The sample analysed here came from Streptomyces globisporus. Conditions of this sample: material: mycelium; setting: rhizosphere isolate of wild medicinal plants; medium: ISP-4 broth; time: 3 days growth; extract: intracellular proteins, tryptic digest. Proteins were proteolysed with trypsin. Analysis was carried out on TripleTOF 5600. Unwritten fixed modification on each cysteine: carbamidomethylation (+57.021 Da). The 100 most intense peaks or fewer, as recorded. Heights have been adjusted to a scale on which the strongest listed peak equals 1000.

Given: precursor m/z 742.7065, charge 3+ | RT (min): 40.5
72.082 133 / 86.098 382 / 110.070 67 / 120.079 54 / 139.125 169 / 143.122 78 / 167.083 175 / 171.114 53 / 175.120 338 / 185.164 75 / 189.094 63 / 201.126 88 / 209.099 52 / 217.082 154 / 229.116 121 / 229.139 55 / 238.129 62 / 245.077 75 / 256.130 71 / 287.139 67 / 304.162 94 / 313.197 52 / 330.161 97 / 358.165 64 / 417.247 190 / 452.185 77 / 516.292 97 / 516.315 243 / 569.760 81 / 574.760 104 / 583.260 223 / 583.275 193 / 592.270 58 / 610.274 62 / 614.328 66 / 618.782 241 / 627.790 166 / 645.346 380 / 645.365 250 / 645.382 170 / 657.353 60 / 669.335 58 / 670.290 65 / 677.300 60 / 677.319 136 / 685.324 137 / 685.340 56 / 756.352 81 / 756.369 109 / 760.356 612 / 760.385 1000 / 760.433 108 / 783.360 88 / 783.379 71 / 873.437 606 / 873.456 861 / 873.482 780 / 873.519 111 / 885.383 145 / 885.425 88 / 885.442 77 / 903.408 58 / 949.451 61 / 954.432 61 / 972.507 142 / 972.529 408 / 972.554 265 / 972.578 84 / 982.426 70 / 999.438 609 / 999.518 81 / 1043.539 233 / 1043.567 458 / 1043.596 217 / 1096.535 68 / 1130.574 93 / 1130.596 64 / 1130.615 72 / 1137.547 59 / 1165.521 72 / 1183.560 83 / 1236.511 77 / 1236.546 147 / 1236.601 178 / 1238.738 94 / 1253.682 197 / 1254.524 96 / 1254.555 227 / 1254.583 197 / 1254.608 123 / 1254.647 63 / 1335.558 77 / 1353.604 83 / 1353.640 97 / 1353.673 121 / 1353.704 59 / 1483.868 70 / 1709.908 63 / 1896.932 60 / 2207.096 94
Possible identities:
* TDLFAHAENPSAVLDEVIER, probability 99%
PTMs: none; Elemental formula: C97H152N26O34; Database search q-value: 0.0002; Protein: Probable carboxyvinyl-carboxyphosphonate phosphorylmutase (EC) (SGL43_04152, A0ABM9H0J6); Position in protein: 161-180; Organism: Streptomyces globisporus; Order not shown by the fragments: T1-D2, F4-H6
Matched peaks: y6 at 760.39 | y7 at 873.46 | b9 at 999.44 | y9 at 1043.57 | y8 at 972.53 | immonium L/I at 86.10 | y1 at 175.12 | y5 at 645.37 | y4 at 516.32 | b12-H2O²⁺ at 618.78 | b11-H2O²⁺ at 583.26 | b12 at 1254.58 | y3 at 417.25 | b12²⁺ at 627.79 | b2 at 217.08 | b12-H2O at 1236.55 | b6 at 685.32 | b13²⁺ at 677.32 | immonium V at 72.08 | internal DL at 229.12 | b7 at 756.37 | b13 at 1353.64 | b3 at 330.16 | y2 at 304.16 | b8 at 885.43 | b11 at 1183.56 | internal HAEN at 452.19 | internal DE at 245.08 | b11-H2O at 1165.52 | internal PSA at 256.13 | b9-NH3 at 982.43 | immonium H at 110.07 | y2-NH3 at 287.14 | y11²⁺ at 614.33 | y10 at 1130.60 | y17 at 1896.93 | b11²⁺ at 592.27 | immonium F at 120.08 | internal AV at 171.11